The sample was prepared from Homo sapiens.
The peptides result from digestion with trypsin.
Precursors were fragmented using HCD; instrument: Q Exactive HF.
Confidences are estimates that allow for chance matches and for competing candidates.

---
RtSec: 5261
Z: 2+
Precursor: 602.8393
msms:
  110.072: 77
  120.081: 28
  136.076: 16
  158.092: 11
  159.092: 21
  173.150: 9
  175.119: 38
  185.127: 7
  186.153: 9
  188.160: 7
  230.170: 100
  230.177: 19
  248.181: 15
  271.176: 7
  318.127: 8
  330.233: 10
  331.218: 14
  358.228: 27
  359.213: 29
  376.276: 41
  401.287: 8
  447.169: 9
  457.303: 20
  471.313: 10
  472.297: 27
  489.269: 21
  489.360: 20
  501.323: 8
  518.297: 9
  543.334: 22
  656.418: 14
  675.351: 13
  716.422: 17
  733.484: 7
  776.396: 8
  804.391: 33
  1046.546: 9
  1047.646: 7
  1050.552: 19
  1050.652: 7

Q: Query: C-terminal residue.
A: Residue: arginine (R).

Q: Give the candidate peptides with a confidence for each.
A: [+229.1629]-QMWEILR
Confidence: very strong, 99%
Next best: -

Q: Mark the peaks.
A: y1+ +R (175.119), y3+ +IL (401.287), b1+ +[+229.1629]-Q (358.228), b2+ +M (489.269), b3+ +W (675.351), b4+ +E (804.391), y1-NH3+ (158.092), y2-NH3+ (271.176), a1+ (330.233), a4+ (776.396), int(MWE) (447.169), imm(W) (159.092), whole tag (230.170)

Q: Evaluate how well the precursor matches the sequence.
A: The error is +0.3 ppm relative to the theoretical m/z of 602.8391.